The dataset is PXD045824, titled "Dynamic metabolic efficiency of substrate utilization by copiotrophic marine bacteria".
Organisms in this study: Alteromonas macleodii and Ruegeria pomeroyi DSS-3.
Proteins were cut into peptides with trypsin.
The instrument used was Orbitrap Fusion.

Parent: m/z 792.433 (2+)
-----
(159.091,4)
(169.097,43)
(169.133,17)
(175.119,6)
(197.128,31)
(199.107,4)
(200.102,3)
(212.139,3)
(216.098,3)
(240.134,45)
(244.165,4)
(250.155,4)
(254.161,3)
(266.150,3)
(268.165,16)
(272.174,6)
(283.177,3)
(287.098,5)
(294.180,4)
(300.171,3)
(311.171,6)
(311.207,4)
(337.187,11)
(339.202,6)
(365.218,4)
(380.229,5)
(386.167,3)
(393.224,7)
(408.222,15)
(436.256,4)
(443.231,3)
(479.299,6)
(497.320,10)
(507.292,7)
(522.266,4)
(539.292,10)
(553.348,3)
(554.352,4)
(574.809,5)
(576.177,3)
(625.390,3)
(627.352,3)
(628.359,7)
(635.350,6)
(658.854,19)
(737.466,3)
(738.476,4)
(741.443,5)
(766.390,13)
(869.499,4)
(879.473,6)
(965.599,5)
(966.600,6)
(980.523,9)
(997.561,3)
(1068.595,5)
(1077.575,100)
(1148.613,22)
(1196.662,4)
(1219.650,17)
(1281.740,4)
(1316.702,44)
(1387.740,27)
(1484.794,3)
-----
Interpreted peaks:
169.097,internal PA
169.133,a2
175.119,y1
197.128,b2
199.107,internal PT
240.134,internal APA
250.155,b3-H2O
266.150,internal PAP
268.165,b3
311.171,internal APAA
337.187,internal PAPA
365.218,b4
393.224,y3
408.222,internal PAPAA
436.256,b5
443.231,internal PTIM
479.299,a6
507.292,b6
522.266,y4
539.292,y9²⁺
574.809,y10²⁺
635.350,y5
658.854,y12²⁺
766.390,y6
879.473,y7
980.523,y8
1077.575,y9
1148.613,y10
1219.650,y11
1316.702,y12
1387.740,y13
1484.794,y14
Top hit: VPAPAAPTIMLEAFR (99%)
Modified residues: none
Elemental formula: C73H118N18O19S
Calculated mass: 1582.8541 Da
Species: Ruegeria pomeroyi